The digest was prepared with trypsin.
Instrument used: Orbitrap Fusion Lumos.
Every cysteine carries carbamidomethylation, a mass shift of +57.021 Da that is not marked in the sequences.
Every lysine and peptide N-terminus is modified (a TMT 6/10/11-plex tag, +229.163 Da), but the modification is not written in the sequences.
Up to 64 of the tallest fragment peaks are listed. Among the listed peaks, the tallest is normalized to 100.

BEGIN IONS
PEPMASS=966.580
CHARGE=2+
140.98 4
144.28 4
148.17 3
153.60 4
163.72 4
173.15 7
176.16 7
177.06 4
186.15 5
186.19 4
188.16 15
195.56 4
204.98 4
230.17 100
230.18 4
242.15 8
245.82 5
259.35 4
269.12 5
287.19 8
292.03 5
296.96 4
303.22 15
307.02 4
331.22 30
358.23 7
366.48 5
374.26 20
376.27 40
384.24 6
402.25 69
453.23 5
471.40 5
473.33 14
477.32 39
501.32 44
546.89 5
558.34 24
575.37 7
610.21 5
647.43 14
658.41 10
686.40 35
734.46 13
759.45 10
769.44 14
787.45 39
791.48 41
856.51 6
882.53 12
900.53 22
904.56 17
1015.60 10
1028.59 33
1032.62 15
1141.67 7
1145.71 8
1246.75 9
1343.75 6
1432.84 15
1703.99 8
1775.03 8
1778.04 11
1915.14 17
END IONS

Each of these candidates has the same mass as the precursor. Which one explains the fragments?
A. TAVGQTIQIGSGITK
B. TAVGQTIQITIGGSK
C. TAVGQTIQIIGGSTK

TAVGQTIQIGSGITK, labeled A.

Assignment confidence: confident, 99%
Ion assignments: 376.27 = y1 +K | 477.32 = y2 +T | 647.43 = y4 +GI | 734.46 = y5 +S | 791.48 = y6 +G | 904.56 = y7 +I | 1032.62 = y8 +Q | 1145.71 = y9 +I | 1246.75 = y10 +T | 331.22 = b1 +T | 402.25 = b2 +A | 501.32 = b3 +V | 558.34 = b4 +G | 686.40 = b5 +Q | 787.45 = b6 +T | 900.53 = b7 +I | 1028.59 = b8 +Q | 1141.67 = b9 +I | 1015.60 = y8-NH3 | 384.24 = b2-H2O | 769.44 = b6-H2O | 882.53 = b7-H2O | 303.22 = a1 | 374.26 = a2 | 473.33 = a3 | 658.41 = a5 | 759.45 = a6 | 242.15 = int IQ | 230.17 = whole tag